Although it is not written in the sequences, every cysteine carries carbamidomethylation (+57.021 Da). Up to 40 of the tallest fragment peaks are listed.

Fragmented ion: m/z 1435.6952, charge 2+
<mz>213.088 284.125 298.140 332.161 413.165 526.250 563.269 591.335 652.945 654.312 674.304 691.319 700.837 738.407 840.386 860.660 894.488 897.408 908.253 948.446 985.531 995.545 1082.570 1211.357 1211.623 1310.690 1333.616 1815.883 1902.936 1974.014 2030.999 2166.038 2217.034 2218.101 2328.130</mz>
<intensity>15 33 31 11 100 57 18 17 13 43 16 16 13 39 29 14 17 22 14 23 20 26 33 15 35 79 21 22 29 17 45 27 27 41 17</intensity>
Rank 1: DPAEIQWGASGADYVVESTGVFTTIEK
Probability correct: 0.99
Close rivals: n/a
Modified residues: none; Share of listed intensity explained: 72%; Bonds covered: 16 of 26; Measured neutral mass: 2869.376 Da; Order taken from the database: D1-P2, G11-V15, G20-V21, T23-K27
Matched peaks: 591.34 is y5, 738.41 is y6, 894.49 is y8, 995.55 is y9, 1082.57 is y10, 1211.62 is y11, 1310.69 is y12, 1815.88 is y17, 1902.94 is y18, 2031.00 is y20, 2217.03 is y21, 213.09 is b2, 284.13 is b3, 413.17 is b4, 526.25 is b5, 654.31 is b6, 840.39 is b7, 897.41 is b8, 2328.13 is y22-NH3, 298.14 is internal PAE

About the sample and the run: Proteins were digested with trypsin. Fragment ions were generated by HCD.